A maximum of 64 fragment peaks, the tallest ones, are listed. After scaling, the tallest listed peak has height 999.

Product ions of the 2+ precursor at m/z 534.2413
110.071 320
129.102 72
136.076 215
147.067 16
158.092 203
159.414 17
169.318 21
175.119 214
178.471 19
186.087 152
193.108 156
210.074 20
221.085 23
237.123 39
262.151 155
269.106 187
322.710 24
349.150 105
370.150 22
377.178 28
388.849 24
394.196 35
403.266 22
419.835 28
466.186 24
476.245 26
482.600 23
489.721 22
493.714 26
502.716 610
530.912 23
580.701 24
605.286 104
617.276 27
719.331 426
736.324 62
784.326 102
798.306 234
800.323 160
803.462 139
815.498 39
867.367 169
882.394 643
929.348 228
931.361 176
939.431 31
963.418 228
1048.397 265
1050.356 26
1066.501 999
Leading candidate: NAYNEVDSR
Match confidence: 99%
Modified residues: none; Elemental formula: C43H66N14O18; Calculated mass: 1066.4680 Da; Mass error: +0.1 ppm; Explained intensity: 33%; Backbone bonds with an ion: 7 of 8; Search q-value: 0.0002; Species: Homo sapiens; Measured neutral mass: 1066.468 Da
Annotation:
110.071 320 unassigned
129.102 72 unassigned
136.076 215 imm(Y)
147.067 16 unassigned
158.092 203 a(2)
159.414 17 unassigned
169.318 21 unassigned
175.119 214 y(1)
178.471 19 unassigned
186.087 152 b(2)
193.108 156 unassigned
210.074 20 unassigned
221.085 23 unassigned
237.123 39 unassigned
262.151 155 y(2)
269.106 187 unassigned
322.710 24 unassigned
349.150 105 b(3)
370.150 22 unassigned
377.178 28 y(3)
388.849 24 unassigned
394.196 35 unassigned
403.266 22 unassigned
419.835 28 unassigned
466.186 24 unassigned
476.245 26 y(4)
482.600 23 unassigned
489.721 22 unassigned
493.714 26 unassigned
502.716 610 unassigned
530.912 23 unassigned
580.701 24 unassigned
605.286 104 y(5)
617.276 27 unassigned
719.331 426 y(6)
736.324 62 unassigned
784.326 102 unassigned
798.306 234 unassigned
800.323 160 unassigned
803.462 139 unassigned
815.498 39 unassigned
867.367 169 unassigned
882.394 643 y(7)
929.348 228 unassigned
931.361 176 unassigned
939.431 31 unassigned
963.418 228 unassigned
1048.397 265 unassigned
1050.356 26 unassigned
1066.501 999 unassigned

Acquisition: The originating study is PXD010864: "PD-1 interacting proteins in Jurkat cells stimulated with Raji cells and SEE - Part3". The sample material stems from Homo sapiens. The sample: strain: Jurkat T cells with Raji B cells; material: cell lysate; extract: Strep-Tactin affinity purification of PD-1 complexes. Digested with trypsin. Instrument used: Orbitrap Fusion Lumos. Charge deconvolution was applied to those fragments whose charge was readable.